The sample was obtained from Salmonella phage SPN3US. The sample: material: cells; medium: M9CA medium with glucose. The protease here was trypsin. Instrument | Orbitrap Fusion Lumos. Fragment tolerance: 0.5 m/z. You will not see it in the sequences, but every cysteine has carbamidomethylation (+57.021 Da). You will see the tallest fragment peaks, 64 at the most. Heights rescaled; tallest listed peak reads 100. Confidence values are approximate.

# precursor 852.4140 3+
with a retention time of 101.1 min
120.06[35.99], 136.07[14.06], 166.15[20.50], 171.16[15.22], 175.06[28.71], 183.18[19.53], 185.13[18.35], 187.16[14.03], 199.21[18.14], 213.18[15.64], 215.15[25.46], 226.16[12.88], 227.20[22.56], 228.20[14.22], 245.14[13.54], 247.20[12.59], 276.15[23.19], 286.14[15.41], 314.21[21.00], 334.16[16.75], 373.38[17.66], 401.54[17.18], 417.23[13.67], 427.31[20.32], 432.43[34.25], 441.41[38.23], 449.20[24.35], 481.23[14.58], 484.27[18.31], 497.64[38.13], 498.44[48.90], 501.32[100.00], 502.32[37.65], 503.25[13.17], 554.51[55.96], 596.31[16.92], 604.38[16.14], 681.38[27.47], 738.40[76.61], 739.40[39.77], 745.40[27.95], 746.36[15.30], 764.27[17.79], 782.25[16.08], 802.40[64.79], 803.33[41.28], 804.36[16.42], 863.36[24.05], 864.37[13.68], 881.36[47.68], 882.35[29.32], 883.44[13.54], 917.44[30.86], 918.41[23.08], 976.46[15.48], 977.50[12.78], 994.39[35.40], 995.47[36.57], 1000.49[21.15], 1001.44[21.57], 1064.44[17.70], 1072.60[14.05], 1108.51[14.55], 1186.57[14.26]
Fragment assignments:
501.32: y4
802.40: y7
554.51: b10²⁺
881.36: b8
803.33: y7 13C
441.41: b8²⁺
502.32: y4 13C
120.06: imm. F
994.39: b9
917.44: y8
882.35: b8 13C
175.06: y1
745.40: y6
863.36: b8-H2O
276.15: y2
918.41: y8 13C
484.27: y4-NH3
764.27: b7-H2O
1064.44: y9
373.38: y6²⁺
782.25: b7
213.18: b2-H2O
976.46: b9-H2O
481.23: b4
864.37: b8-H2O 13C
Peptide matches:
1. VMSM(diox)VDSVLLVVDAFDGPM(ox)PQTR (55%)
2. VM(diox)SMVDSVLLVVDAFDGPM(ox)PQTR (30%)